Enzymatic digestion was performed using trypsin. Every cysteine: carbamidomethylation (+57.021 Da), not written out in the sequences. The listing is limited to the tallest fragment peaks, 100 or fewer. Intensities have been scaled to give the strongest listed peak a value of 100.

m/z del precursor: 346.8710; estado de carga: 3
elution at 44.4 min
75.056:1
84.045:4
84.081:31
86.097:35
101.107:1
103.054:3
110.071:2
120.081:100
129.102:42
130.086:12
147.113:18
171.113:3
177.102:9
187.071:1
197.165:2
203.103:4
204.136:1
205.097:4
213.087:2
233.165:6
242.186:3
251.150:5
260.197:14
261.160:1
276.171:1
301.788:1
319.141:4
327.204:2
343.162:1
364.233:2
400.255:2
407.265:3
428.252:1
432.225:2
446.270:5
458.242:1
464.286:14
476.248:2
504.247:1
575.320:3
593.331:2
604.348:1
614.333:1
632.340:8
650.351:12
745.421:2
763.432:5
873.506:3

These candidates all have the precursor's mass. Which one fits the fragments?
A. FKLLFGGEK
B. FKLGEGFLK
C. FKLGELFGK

FKLGEGFLK (B).

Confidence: 99%
Peaks accounted for:
147.113 → y1 +K
260.197 → y2 +L
407.265 → y3 +F
204.136 → y3 2+
464.286 → y4 +G
593.331 → y5 +E
650.351 → y6 +G
763.432 → y7 +L
276.171 → b2 +FK
575.320 → b5 +LGE
632.340 → b6 +G
129.102 → y1-H2O
130.086 → y1-NH3
242.186 → y2-H2O
745.421 → y7-H2O
614.333 → b6-H2O
604.348 → a6
171.113 → int. LG
177.102 → int. GF-CO
187.071 → int. GE
205.097 → int. GF
233.165 → int. FL-CO
261.160 → int. FL
428.252 → int. KLGE
84.045 → Imm-E-H2O
84.081 → Imm-K-NH3
86.097 → Imm-L/I
101.107 → Imm-K
120.081 → Imm-F